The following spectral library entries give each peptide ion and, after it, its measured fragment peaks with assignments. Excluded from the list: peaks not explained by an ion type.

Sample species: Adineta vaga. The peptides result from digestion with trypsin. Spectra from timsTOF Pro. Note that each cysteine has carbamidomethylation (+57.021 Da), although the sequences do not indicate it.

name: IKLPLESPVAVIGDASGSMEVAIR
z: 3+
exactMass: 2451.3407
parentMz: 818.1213
data:
  587.353: 19  # y5
  659.412: 12  # b13²⁺
  694.452: 11  # b6
  716.930: 14  # b14²⁺
  718.396: 23  # y6
  781.485: 11  # b7
  805.422: 19  # y7
  862.447: 66  # y8
  949.476: 79  # y9
  977.600: 11  # b9
  1020.517: 20  # y10
  1048.642: 80  # b10
  1135.541: 19  # y11
  1147.707: 100  # b11
  1192.565: 67  # y12
  1260.794: 22  # b12
  1288.636: 10  # y13-NH3
  1305.649: 29  # y13
  1432.846: 21  # b14
  1590.922: 8  # b16
  1717.924: 9  # b18-NH3
Confidence: 0.99

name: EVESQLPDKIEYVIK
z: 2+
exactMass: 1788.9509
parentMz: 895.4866
data:
  260.198: 2  # y2
  340.154: 1  # b3-H2O
  345.139: 2  # int. ESQ
  358.156: 1  # b3
  522.332: 3  # y4
  555.242: 2  # b5-H2O
  573.253: 3  # b5
  609.362: 1  # y10²⁺
  651.377: 1  # y5
  668.318: 4  # b6-H2O
  673.388: 1  # y11²⁺
  686.337: 7  # b6
  746.377: 4  # int. PDKIEY
  781.436: 2  # y13²⁺
  892.549: 3  # y7
  1104.631: 15  # y9
  1217.727: 3  # y10
  1268.640: 2  # b11
  1431.699: 2  # b12
  1432.813: 6  # y12
  1530.779: 3  # b13
  1789.964: 100  # parent
Confidence: 0.99

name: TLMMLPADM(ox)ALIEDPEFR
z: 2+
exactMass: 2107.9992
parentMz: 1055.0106
data:
  346.181: 31  # b3
  459.209: 4  # b4-H2O
  477.220: 48  # b4
  548.283: 41  # y4
  562.308: 24  # a5
  572.293: 18  # b5-H2O
  590.303: 58  # b5
  615.286: 14  # int. PADM(ox)AL
  663.311: 27  # y5
  687.359: 4  # b6
  792.356: 32  # y6
  905.437: 20  # y7
  1020.467: 5  # b9
  1089.553: 10  # y9
  1091.501: 4  # b10
  1317.648: 6  # b12
  1519.710: 100  # y13
  1632.799: 35  # y14
  1894.880: 20  # y16
Confidence: 0.99